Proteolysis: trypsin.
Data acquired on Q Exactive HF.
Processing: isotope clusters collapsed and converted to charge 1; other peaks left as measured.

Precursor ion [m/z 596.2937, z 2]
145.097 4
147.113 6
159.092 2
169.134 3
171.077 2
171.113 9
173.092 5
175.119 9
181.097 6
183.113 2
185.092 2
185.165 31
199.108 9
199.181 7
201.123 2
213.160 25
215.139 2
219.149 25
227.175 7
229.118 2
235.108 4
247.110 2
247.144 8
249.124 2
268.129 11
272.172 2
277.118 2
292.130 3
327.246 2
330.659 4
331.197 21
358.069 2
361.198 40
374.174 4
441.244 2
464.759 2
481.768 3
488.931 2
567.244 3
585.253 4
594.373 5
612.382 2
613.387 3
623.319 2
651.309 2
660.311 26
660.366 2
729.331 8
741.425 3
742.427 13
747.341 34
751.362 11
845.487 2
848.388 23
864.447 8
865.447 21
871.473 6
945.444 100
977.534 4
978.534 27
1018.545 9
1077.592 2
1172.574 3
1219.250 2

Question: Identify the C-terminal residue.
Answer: R (arginine).

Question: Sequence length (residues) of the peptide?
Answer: A total of 10 residues.

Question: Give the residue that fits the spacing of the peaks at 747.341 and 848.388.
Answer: Spacing 101.047 -> threonine (T), residue mass 101.048.

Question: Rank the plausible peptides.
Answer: VFPTSPSDWR, 99%

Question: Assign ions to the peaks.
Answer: 175.119 is y1; 361.198 is y2; 660.311 is y5; 330.659 is y5(2+); 747.341 is y6; 374.174 is y6(2+); 848.388 is y7; 945.444 is y8; 247.144 is b2; 729.331 is y6-H2O; 219.149 is a2; 171.113 is internal PT-CO; 181.097 is internal PT-H2O; 185.092 is internal SP; 199.108 is internal PT; 585.253 is internal PTSPSD; 159.092 is imm. W

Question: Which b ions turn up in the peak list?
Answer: b2.

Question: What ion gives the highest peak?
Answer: The ion observed at m/z 945.444 is y8. It represents the last 8 residues (PTSPSDWR), charge 1+.

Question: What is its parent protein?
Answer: Bifunctional polynucleotide phosphatase/kinase (Pnkp, Q9JLV6), residues 183 to 192.

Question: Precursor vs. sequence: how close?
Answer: Error +0.7 ppm vs. calculated m/z 596.2933.